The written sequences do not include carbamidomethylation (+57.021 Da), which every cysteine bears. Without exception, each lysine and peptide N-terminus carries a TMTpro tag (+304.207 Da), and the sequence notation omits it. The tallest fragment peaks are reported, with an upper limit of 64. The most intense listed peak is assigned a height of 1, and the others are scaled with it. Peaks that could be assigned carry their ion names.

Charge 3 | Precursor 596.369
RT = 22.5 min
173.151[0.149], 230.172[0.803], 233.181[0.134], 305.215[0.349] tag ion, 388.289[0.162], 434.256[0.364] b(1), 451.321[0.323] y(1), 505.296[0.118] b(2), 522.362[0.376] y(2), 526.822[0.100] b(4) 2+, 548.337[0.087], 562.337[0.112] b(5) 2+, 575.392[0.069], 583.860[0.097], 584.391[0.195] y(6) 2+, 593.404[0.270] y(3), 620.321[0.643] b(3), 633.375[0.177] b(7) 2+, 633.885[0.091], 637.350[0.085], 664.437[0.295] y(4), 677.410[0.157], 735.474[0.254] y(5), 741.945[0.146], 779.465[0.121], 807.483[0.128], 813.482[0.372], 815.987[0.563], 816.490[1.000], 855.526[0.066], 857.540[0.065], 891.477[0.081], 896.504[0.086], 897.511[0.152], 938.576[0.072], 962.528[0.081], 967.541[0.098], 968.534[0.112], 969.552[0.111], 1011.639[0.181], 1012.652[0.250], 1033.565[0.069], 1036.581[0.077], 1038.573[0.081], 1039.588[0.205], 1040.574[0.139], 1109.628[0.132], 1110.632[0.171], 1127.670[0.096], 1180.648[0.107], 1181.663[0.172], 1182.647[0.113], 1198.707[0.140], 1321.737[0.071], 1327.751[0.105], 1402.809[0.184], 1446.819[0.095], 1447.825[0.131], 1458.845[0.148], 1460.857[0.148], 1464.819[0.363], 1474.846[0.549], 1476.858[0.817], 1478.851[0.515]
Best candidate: EADKAAAAK
Est. probability: 99%
Modified residues: only the fixed ones; Elemental formula: C60[13C]21H138N14[15N]6O23; Explained intensity: 26%; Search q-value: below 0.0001; From protein: Brain acid soluble protein 1 (Basp1, Q91XV3); Position in protein: 73-81; Taxon: Mus musculus; Neutral mass: 1786.085 Da; Order not shown by the fragments: none

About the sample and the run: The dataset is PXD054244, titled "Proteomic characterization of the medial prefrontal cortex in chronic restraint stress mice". The biological material was derived from Mus musculus. Recorded for this sample: material: medial prefrontal cortex. Peptides were produced with trypsin as the protease. Acquisition instrument: Orbitrap Fusion Lumos.